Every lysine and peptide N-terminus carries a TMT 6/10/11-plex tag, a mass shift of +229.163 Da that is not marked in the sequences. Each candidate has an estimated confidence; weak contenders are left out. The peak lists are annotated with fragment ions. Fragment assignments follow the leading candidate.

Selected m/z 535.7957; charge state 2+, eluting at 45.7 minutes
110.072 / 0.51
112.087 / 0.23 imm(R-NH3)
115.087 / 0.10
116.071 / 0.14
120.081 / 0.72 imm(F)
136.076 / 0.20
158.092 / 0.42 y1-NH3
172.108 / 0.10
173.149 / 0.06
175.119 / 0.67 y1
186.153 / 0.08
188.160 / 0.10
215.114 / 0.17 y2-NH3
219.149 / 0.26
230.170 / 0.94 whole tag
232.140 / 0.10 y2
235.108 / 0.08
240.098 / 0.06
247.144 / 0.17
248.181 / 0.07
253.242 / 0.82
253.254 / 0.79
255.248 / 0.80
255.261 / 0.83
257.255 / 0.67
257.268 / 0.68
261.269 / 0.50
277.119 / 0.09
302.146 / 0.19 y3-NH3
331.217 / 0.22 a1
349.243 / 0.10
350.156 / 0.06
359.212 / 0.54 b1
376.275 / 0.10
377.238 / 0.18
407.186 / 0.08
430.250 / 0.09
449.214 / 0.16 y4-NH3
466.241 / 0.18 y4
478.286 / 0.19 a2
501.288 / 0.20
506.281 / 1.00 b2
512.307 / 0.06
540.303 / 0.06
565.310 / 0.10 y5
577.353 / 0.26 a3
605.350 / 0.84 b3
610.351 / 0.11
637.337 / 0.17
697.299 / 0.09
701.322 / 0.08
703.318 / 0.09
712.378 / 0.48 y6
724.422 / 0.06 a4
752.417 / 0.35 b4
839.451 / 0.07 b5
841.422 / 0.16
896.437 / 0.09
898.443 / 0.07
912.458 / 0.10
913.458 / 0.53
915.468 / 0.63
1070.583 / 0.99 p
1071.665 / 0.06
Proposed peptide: EFVFSGR [very high]
Mods: only the fixed ones | Calculated monoisotopic mass: 1069.5759 Da | Mass error: +0.9 ppm | Explained intensity: 47% | Backbone bonds with an ion: 6 of 6 | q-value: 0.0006 | Source protein: Aspartyl aminopeptidase (KIW84_054054, A0A9D4WUR9) | Protein positions: 266-272 | Protein's organism: Pisum sativum | Observed mass: 1069.577 Da

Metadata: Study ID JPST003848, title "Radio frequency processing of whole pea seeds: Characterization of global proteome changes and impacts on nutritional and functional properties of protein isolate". The biological material was derived from Lathyrus oleraceus subsp. oleraceus. Conditions of this sample: material: seed protein isolate. Proteins were proteolysed with trypsin. The mass spectrometer used for acquisition was Q Exactive.